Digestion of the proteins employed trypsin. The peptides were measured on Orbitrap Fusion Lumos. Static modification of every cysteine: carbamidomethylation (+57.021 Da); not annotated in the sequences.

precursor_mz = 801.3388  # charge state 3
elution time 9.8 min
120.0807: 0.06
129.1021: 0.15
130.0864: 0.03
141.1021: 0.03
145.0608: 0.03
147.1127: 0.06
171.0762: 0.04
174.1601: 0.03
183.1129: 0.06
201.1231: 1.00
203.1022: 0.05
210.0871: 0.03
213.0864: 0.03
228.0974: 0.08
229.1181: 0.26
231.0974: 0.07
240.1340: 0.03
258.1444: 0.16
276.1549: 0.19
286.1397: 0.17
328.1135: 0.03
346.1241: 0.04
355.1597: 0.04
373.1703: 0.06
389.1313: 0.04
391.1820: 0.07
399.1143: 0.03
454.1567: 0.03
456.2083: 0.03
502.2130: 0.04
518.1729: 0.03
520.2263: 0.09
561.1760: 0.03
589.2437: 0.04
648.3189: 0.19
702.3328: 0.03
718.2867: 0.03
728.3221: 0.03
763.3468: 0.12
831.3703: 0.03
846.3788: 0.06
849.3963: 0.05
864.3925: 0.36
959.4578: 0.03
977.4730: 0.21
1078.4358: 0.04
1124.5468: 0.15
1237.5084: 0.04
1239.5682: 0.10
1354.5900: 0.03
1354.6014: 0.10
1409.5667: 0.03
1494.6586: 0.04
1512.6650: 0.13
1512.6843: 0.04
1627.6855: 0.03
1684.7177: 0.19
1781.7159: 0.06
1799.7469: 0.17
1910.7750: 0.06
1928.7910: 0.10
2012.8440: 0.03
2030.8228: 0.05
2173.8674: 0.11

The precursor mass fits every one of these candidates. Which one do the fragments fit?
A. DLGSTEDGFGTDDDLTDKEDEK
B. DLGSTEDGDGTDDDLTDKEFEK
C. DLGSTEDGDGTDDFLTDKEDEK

C, i.e. DLGSTEDGDGTDDFLTDKEDEK. The b and y ion matches total 17 for A, 16 for B and 22 for C.

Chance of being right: 99%
Assignments:
mz,ion
147.1127,y1
276.1549,y2
391.1820,y3
520.2263,y4
648.3189,y5
763.3468,y6
864.3925,y7
977.4730,y8
1124.5468,y9
1239.5682,y10
1354.6014,y11
728.3221,y12++
1512.6650,y13
1627.6855,y14
1684.7177,y15
1799.7469,y16
1928.7910,y17
2173.8674,y20
229.1181,b2
286.1397,b3
373.1703,b4
718.2867,b7
129.1021,y1-H2O
130.0864,y1-NH3
502.2130,y4-H2O
846.3788,y7-H2O
959.4578,y8-H2O
1494.6586,y13-H2O
1781.7159,y16-H2O
1910.7750,y17-H2O
1078.4358,y20-H2O++
355.1597,b4-H2O
456.2083,b5-H2O
201.1231,a2
258.1444,a3
145.0608,internal GS
203.1022,internal TE-CO
213.0864,internal TE-H2O
231.0974,internal TE
328.1135,internal TED-H2O
346.1241,internal TED
389.1313,internal DGTD
120.0807,F immonium